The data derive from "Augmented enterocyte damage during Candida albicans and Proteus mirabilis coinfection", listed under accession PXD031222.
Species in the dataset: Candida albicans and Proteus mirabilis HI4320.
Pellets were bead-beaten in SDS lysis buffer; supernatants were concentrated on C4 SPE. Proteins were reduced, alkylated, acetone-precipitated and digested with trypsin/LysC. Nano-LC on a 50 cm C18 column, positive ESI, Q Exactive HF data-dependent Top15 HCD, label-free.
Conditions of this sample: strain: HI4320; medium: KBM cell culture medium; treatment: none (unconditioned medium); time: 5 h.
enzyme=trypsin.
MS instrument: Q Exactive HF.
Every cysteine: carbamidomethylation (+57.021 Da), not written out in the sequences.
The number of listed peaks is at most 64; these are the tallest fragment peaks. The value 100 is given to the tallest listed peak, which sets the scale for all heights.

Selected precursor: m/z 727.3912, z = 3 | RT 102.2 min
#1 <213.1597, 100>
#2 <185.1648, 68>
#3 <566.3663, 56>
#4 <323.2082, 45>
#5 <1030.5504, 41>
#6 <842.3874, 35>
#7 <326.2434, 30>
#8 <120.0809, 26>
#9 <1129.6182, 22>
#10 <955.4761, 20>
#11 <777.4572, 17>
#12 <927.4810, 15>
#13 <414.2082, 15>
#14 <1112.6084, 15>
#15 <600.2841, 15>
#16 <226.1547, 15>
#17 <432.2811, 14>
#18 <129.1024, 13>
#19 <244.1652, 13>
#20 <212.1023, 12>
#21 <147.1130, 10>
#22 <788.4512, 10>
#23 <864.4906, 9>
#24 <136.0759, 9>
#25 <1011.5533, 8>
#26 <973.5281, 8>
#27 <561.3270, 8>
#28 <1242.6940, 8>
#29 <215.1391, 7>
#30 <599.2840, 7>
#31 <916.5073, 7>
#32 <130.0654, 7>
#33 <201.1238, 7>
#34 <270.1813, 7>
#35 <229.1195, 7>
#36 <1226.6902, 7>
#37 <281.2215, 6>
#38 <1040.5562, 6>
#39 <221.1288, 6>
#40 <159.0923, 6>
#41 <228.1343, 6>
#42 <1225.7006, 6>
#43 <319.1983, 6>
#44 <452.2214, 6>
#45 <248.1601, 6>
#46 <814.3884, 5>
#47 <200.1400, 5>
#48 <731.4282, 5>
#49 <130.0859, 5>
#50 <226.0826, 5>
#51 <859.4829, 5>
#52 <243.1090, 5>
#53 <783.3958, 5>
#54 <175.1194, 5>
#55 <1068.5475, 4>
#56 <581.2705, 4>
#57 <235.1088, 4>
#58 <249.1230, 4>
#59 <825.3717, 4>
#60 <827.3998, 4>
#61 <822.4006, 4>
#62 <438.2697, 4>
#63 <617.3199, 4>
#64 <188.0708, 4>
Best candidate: RQEWQNLLTFSPNPPKPK [99%]
PTMs: none | Molecular formula: C100H154N28O27 | Calculated monoisotopic mass: 2179.1538 Da | Bond coverage: 11 of 17 | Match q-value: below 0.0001 | From protein: peptidoglycan lytic exotransglycosylase (slt, B4EY49) | Position in protein: 108-125 | Organism: Proteus mirabilis | Observed mass: 2179.152 Da | Order not fixed by the main ion series: R1-E3, Q5-N6, P12-N13, P14-K16
Peak identities: 120.0809 = immonium F, 129.1024 = y1-H2O, 130.0859 = y1-NH3, 147.1130 = y1, 159.0923 = immonium W, 226.1547 = y2-H2O, 244.1652 = y2, 323.2082 = internal PPK, 414.2082 = b3, 566.3663 = y5, 600.2841 = b4, 777.4572 = y7, 814.3884 = a6, 825.3717 = b6-NH3, 842.3874 = b6, 864.4906 = y8, 927.4810 = a7, 955.4761 = b7, 1011.5533 = y9, 1040.5562 = a8, 1068.5475 = b8, 1112.6084 = y10, 1225.7006 = y11
Apparently also in the isolation window: IVIVGGGAGGLELATK (2+, m/z 727.93): 213.1597 = b2, 248.1601 = y2, 319.1983 = y3, 326.2434 = b3, 432.2811 = y4, 731.4282 = y7, 788.4512 = y8, 859.4829 = y9, 916.5073 = y10, 973.5281 = y11, 1030.5504 = y12, 1129.6182 = y13, 1242.6940 = y14